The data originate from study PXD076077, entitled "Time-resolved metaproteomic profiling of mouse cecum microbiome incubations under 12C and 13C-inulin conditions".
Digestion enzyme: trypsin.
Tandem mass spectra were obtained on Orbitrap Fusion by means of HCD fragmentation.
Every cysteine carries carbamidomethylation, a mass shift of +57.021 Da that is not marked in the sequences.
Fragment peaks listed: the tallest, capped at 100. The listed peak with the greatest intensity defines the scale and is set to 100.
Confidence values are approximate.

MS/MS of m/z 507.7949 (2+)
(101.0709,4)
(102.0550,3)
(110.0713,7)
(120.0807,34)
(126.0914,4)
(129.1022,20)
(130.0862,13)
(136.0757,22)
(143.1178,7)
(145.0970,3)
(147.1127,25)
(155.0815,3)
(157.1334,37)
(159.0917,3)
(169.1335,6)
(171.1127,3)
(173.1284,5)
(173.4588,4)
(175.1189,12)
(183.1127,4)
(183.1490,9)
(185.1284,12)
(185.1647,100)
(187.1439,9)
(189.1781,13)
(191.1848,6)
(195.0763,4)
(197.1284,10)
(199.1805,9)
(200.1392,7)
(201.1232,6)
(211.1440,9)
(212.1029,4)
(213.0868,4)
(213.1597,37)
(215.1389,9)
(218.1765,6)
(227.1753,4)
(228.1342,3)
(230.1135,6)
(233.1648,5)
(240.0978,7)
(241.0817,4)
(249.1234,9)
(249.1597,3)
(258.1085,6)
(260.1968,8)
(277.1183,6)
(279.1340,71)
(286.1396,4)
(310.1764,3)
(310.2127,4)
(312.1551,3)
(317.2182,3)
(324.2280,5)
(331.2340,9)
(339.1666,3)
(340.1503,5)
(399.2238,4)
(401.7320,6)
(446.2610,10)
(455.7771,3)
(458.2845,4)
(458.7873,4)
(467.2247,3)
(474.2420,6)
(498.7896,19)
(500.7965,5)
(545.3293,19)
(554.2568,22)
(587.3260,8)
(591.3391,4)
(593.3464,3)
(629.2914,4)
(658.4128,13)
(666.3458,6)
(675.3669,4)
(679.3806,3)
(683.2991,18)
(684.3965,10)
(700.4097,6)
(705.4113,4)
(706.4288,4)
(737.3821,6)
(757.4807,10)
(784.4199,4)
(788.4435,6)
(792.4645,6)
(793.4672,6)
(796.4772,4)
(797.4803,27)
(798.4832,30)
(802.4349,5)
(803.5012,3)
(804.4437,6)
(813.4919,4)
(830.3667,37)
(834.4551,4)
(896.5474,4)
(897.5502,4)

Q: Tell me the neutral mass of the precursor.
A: 1013.575 Da, obtained as 2 × (m/z − 1.00728).

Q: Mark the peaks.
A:
147.11,y1
129.10,y1-H2O
498.79,prec-H2O²⁺
545.33,y5
658.41,y6
130.09,y1-NH3
757.48,y7
446.26,y4
331.23,y3
260.20,y2
240.10,b2-H2O
230.11,a2
258.11,b2
737.38,b7-H2O
666.35,b6-H2O
340.15,b3-NH3
241.08,b2-NH3
101.07,a1
102.06,imm(E)
339.17,b3-H2O

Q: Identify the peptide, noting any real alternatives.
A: QEVIVDAIK
Probability: 99%
Likely co-fragmented peptide: ALFESYER, 2+, precursor 507.75. Ions: y1 175.12, b2 185.13, y3 467.22, y4 554.26, y5 683.30, y6 830.37